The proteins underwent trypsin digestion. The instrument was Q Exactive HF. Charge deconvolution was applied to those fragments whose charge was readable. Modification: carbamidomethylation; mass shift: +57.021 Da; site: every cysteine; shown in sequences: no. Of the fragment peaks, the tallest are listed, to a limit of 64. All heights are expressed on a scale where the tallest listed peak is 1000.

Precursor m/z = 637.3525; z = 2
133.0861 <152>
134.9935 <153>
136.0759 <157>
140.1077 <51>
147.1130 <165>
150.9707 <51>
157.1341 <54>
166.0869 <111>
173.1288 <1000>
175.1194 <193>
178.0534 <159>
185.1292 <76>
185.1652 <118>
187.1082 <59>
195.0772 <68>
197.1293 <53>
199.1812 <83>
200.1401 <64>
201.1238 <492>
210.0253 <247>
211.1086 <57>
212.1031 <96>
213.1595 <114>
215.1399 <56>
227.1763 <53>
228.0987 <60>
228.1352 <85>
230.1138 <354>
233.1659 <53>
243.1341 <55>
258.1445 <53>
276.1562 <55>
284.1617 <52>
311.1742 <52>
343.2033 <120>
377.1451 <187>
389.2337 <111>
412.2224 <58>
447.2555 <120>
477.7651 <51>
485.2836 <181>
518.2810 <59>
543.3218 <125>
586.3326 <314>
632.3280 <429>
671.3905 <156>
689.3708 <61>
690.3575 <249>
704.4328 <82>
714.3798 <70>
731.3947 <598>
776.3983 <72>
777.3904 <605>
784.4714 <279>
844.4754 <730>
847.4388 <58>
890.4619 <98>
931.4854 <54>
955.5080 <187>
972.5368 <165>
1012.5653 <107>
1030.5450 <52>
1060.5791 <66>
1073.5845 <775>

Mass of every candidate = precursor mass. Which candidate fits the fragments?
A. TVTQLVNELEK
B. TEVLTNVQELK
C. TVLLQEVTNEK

Option A: TVTQLVNELEK.

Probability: 0.99
Peak identities: a2 173.1288, y9 1073.5845, y7 844.4754, y6 731.3947, b2 201.1238, y5 632.3280, TQ internal 230.1138, y8-NH3 955.5080, y1 147.1130, y8 972.5368, LV-CO internal 185.1652, LV internal 213.1595, TQ-H2O internal 212.1031, y4 518.2810, b4-H2O 412.2224, EL-CO internal 215.1399, EL internal 243.1341, y2 276.1562, y2-H2O 258.1445, b3-H2O 284.1617, y8-H2O++ 477.7651